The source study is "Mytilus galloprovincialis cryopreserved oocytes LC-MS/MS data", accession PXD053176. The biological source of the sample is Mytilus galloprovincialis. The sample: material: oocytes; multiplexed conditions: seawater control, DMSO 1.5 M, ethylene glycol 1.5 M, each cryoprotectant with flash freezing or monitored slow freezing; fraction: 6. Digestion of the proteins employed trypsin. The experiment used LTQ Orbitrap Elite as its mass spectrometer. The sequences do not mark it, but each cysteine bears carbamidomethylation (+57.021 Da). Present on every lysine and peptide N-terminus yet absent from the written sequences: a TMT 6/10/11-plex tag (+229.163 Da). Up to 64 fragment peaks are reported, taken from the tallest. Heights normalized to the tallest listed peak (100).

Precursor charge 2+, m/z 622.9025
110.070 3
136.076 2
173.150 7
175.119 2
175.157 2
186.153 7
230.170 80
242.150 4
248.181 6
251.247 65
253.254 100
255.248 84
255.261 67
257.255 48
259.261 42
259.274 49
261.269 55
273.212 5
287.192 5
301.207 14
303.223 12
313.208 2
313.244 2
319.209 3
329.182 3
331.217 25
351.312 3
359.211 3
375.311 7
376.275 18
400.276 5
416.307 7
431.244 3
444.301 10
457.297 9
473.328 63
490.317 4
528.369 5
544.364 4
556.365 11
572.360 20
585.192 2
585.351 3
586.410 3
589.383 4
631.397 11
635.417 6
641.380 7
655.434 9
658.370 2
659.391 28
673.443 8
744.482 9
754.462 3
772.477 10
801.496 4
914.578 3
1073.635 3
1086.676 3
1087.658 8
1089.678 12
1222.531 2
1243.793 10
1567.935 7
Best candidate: TIQSLPK (0.99)
Formula: C51[13C]8H103N11[15N]2O15; Calculated mass: 1243.7906 Da; Error: -0.1 ppm; Bonds covered: 6 of 6; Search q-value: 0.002; Protein match: Mitochondrial proton/calcium exchanger protein (MGAL_10B055056, A0A8B6GYG8); Protein positions: 447-453; Species: Mytilus galloprovincialis; Measured neutral mass: 1243.790 Da; Order not shown by the fragments: none
Explained peaks:
376.275 y1+
473.328 y2+
586.410 y3+
673.443 y4+
801.496 y5+
914.578 y6+
331.217 b1+
444.301 b2+
572.360 b3+
659.391 b4+
772.477 b5+
655.434 y4-H2O+
641.380 b4-H2O+
754.462 b5-H2O+
303.223 a1+
416.307 a2+
544.364 a3+
631.397 a4+
744.482 a5+
329.182 internal-IQS
230.170 intact tag